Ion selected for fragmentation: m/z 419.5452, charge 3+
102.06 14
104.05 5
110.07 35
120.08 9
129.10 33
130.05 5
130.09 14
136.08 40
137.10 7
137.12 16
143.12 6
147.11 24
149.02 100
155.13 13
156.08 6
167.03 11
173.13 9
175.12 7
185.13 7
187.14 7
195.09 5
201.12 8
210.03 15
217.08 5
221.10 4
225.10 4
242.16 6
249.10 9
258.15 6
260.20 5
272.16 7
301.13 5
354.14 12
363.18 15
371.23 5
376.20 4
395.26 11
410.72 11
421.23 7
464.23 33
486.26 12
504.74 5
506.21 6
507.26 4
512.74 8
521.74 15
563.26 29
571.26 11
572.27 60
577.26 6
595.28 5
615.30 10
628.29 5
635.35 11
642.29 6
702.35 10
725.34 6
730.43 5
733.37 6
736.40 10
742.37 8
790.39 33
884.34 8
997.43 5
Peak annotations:
- E immonium, 102.06
- H immonium, 110.07
- y1-H2O, 129.10
- y1-NH3, 130.09
- y1, 147.11
- a2, 187.14
- y2, 260.20
- internal-TN(+0.98)H, 354.14
- y3-NH3, 371.23
- y8 2+, 464.23
- y9-H2O 2+, 512.74
- y9 2+, 521.74
- y10-H2O 2+, 563.26
- y10 2+, 572.27
- y6, 733.37
- y7, 790.39
- b9, 997.43
Assignment: ITN(+0.98)HGSEEQIK
Estimated confidence: confident
Formula: C52H85N15O21 | Error: +7.4 ppm | Matched intensity: 41% | Bonds covered: 7 of 10 | Protein: Long-chain specific acyl-CoA dehydrogenase, mitochondrial (ACADL, P28330) | Position in protein: 145-155 | Measured neutral mass: 1255.614 Da | Order not shown by the fragments: S6-Q9

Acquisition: In terms of species, the sample is from Homo sapiens. Sample details: material: prostate tissue, FFPE radical prostatectomy; extract: whole cell protein extract, FASP digest; method: super-SILAC spike-in, SAX fractionation, Q Exactive. The data were collected using HCD fragmentation.